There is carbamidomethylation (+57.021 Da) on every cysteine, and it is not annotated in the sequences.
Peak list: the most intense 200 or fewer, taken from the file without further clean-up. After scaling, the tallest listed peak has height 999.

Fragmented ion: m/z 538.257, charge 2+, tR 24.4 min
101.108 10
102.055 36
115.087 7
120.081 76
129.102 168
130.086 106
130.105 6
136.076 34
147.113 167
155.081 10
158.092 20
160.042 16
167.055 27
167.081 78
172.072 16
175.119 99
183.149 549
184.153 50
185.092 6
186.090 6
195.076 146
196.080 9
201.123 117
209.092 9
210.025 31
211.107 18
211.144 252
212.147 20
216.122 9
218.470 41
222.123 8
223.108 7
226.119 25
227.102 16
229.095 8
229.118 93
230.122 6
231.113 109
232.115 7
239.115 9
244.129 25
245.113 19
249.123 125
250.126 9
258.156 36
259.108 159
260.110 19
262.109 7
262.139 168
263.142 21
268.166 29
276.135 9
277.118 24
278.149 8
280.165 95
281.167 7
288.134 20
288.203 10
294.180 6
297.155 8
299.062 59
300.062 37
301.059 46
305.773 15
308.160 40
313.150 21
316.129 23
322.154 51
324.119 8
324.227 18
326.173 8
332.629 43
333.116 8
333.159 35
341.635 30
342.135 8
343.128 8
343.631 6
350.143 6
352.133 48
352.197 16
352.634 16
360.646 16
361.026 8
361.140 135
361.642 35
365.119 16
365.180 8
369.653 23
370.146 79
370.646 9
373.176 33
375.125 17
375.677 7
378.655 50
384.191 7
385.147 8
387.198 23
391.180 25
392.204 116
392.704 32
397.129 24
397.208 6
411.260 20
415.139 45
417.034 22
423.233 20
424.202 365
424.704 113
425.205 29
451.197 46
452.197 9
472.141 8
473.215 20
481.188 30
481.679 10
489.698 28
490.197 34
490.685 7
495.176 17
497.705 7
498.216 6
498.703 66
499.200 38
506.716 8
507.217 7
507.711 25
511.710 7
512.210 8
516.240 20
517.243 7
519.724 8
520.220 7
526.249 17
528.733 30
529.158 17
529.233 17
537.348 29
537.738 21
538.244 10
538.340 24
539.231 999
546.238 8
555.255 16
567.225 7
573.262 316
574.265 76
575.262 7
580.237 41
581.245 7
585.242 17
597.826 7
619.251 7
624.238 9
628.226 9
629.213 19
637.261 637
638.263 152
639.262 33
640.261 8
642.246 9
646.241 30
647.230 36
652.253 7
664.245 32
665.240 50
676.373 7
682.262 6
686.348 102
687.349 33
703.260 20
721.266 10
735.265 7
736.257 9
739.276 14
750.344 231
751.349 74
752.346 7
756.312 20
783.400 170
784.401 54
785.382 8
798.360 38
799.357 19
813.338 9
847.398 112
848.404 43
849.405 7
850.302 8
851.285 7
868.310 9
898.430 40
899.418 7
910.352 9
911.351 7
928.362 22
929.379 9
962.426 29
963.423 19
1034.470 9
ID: LS(fo)PLGEEM(ox)R (probable)
Monoisotopic mass: 1074.5016 Da
Explained intensity: 38%
From protein: Apolipoprotein A-I (APOA1, P02647)
Position in protein: 165-173
Taxon: Homo sapiens
Measured neutral mass: 1074.499 Da
Residues whose order the peaks leave open: none
Fragment annotation: 637.26 (y5); 424.20 (y7(2+)); 573.26 (y5-CH4SO); 750.34 (y6); 783.40 (y7-CH4SO); 638.26 (y5 iso1); 201.12 (a2); 392.20 (y7-CH4SO(2+)); 424.70 (y7(2+) iso1); 847.40 (y7); 686.35 (y6-CH4SO); 175.12 (y1); 229.12 (b2); 574.27 (y5-CH4SO iso1); 751.35 (y6 iso1); 784.40 (y7-CH4SO iso1); 322.15 (y2); 451.20 (y3); 848.40 (y7 iso1); 580.24 (y4); 898.43 (y8-CH4SO); 308.16 (b3-H2O); 258.16 (y2-CH4SO); 102.06 (imm(E)); 687.35 (y6-CH4SO iso1); 639.26 (y5 iso2); 392.70 (y7-CH4SO(2+) iso1); 425.21 (y7(2+) iso2); 268.17 (internal-PLG); 962.43 (y8); 387.20 (y3-CH4SO); 516.24 (y4-CH4SO); 158.09 (y1-NH3); 963.42 (y8 iso1); 211.11 (b2-H2O); 526.25 (internal-PLGEE); 452.20 (y3 iso1); 640.26 (y5 iso3); 326.17 (b3); 581.25 (y4 iso1); 849.41 (y7 iso2); 752.35 (y6 iso2); 619.25 (y5-H2O); 375.68 (y6(2+)); 517.24 (y4-CH4SO iso1); 397.21 (internal-PLGE); 230.12 (b2 iso1)

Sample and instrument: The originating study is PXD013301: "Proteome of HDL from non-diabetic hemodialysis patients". organism=Homo sapiens. Sample details: material: HDL from plasma; clinical group: healthy control (potential kidney donor). The peptides result from digestion with trypsin. Data acquired on Q Exactive.